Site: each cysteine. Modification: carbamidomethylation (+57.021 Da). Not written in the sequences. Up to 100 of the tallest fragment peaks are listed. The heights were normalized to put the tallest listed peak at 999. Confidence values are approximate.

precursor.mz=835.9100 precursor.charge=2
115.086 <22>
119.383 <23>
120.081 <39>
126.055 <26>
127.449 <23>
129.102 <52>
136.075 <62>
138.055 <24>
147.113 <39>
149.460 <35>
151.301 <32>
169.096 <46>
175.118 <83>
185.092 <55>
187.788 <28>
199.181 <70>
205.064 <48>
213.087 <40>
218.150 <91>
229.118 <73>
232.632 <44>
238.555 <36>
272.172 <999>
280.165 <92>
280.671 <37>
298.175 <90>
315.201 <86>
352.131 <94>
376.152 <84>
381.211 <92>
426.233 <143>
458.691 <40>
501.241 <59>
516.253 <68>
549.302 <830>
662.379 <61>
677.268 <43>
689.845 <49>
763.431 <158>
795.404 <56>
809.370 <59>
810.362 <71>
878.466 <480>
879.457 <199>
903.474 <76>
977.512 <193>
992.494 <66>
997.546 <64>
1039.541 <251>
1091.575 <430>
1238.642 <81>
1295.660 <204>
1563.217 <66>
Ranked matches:
- VEM[Oxidation]GFNVDTLPAYAK: very strong, 99%
Mass error: +2.0 ppm
Backbone bonds with an ion: 12 of 14
Organism: Homo sapiens
Peak labels: 549.30 y5, 878.47 y8, 1091.58 y10, 1295.66 y12, 977.51 y9, 763.43 y7, 352.13 int(M[Oxidation]GF), 381.21 y3, 218.15 y2, 376.15 b3, 1238.64 y11, 229.12 b2, 136.08 immonium Y, 662.38 y6, 129.10 y1-H2O, 205.06 int(M[Oxidation]G), 169.10 int(PA), 677.27 b6-NH3, 120.08 immonium F, 147.11 y1

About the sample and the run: Sample: Homo sapiens. Fragmentation type: HCD.